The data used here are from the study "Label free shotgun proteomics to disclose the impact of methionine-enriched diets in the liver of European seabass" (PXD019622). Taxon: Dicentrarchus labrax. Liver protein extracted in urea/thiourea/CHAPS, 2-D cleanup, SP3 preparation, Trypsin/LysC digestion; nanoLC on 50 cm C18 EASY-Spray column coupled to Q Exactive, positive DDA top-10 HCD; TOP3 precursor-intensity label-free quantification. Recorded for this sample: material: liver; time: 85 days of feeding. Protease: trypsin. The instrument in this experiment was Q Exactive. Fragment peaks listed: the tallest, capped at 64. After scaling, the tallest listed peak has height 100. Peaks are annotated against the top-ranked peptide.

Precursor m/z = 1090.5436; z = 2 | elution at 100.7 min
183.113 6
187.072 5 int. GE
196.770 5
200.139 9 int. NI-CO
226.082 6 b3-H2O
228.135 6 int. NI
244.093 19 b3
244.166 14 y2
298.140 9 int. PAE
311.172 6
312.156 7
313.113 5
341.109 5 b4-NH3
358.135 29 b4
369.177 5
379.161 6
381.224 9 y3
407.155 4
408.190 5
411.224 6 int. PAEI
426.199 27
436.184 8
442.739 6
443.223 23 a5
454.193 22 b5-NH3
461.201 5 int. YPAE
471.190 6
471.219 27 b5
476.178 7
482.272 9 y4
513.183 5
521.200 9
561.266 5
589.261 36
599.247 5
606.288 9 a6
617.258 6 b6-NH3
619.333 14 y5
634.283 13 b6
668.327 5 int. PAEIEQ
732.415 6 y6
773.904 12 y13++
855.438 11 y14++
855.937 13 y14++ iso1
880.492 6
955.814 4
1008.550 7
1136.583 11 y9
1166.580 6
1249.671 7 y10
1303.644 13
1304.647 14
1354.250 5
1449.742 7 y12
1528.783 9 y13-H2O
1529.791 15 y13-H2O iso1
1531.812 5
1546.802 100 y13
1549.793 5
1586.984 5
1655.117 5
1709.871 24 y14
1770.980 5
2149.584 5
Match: GGENIYPAEIEQFLHTHPK 0.99
Formula: C99H146N26O30
Error: +1.3 ppm
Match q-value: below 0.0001
Protein match: Medium-chain acyl-CoA ligase ACSF2, mitochondrial (acsf2, A0A8C4DG55)
Residues: 510-528